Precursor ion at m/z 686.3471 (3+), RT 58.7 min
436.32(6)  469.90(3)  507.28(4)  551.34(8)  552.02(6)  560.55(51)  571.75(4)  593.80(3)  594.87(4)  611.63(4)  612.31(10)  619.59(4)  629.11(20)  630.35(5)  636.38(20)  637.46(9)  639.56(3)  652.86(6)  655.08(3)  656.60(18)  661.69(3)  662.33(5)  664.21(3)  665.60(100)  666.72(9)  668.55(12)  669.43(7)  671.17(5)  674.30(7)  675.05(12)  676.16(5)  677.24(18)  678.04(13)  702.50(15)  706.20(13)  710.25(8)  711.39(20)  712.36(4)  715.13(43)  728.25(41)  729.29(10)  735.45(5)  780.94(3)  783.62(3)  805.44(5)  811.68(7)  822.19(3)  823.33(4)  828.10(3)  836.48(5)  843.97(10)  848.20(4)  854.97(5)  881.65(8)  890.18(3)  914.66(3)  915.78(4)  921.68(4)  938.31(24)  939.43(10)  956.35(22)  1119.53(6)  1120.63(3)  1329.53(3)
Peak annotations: 507.28 is y5, 636.38 is y6 +E, 735.45 is y7 +V, 836.48 is y8 +T, 1119.53 is y11 +PGE, 560.55 is y11(2+), 1329.53 is y13 +PL, 665.60 is y13(2+), 715.13 is y14(2+) +V, 629.11 is b7, 728.25 is b8 +V, 938.31 is b10 +PL, 661.69 is b14(2+), 711.39 is b15(2+) +V, 854.97 is b18(2+) +EAS, 956.35 is b20(2+) +AM, 710.25 is b8-18, 702.50 is b15-18(2+), 881.65 is b19-18(2+), 706.20 is y14-17(2+) or y14-18(2+), 637.46 is y6 iso1, 729.29 is b8 iso1, 939.43 is b10 iso1, 1120.63 is y11 iso1
Possible sequences:
1. AADSGNLVPLPGETVEASAMK	high, 90%
Molecular formula: C87H145N23O32S | Monoisotopic mass: 2056.0147 Da | Precursor mass error: +2.3 ppm | Backbone bonds with an ion: 9 of 20 | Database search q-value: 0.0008 | Order taken from the database: A1-L7, P9-L10, P11-E13, A17-S18, A19-M20

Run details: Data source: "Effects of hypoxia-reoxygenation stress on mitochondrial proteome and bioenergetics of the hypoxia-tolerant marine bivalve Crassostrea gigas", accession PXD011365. Sampled organism(s): Magallana gigas. Experimental condition: material: gill mitochondria. Proteins were subjected to digestion with trypsin. Fragmentation used: CID. Expect fragment mass errors of up to 0.5 m/z.